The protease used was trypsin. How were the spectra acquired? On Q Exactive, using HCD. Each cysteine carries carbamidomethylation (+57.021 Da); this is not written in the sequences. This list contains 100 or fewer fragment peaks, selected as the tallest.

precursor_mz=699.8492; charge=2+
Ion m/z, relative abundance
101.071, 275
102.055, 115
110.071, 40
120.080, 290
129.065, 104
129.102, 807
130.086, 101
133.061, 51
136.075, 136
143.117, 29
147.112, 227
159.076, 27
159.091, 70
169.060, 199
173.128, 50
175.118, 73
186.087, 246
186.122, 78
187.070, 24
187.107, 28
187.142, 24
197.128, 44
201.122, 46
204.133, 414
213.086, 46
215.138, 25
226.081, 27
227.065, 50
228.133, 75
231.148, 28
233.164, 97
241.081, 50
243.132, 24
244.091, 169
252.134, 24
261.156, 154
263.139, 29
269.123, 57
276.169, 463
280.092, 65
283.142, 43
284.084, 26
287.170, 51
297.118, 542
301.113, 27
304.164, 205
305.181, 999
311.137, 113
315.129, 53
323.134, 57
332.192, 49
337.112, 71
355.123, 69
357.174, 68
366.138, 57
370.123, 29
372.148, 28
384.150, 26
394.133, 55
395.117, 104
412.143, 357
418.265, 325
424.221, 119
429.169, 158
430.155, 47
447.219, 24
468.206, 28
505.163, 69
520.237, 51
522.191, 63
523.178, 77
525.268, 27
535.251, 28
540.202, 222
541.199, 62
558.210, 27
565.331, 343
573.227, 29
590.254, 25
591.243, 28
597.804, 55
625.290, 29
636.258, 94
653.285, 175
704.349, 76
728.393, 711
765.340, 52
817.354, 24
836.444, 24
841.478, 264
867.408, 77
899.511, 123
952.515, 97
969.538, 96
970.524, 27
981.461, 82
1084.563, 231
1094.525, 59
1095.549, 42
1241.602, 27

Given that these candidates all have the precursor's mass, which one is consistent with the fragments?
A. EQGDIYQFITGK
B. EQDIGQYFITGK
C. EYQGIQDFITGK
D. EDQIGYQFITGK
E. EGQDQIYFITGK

Candidate E. b and y ion matches: 10 for A, 7 for B, 6 for C, 6 for D and 13 for E.

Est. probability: 99%
Annotated peaks:
  101.071 imm. Q
  102.055 a1
  120.080 imm. F
  129.102 y1-H2O
  130.086 y1-NH3
  136.075 imm. Y
  147.112 y1
  159.076 a2
  169.060 b2-H2O
  186.087 internal GQ
  186.122 y2-H2O
  187.070 b2
  187.107 y2-NH3
  187.142 internal IT-CO
  197.128 internal IT-H2O
  204.133 y2
  215.138 internal IT
  233.164 internal FI-CO
  244.091 internal QD
  261.156 internal FI
  283.142 internal YF-CO
  287.170 y3-H2O
  297.118 b3-H2O
  301.113 internal GQD
  305.181 y3
  311.137 internal YF
  315.129 b3
  357.174 internal DQI
  372.148 internal QDQ
  412.143 b4-H2O
  418.265 y4
  424.221 internal IYF
  429.169 internal GQDQ
  430.155 b4
  520.237 internal DQIY
  525.268 internal YFIT
  540.202 b5-H2O
  558.210 b5
  565.331 y5
  597.804 y10-H2O^2
  653.285 b6-H2O
  728.393 y6
  841.478 y7
  952.515 y8-NH3
  969.538 y8
  1084.563 y9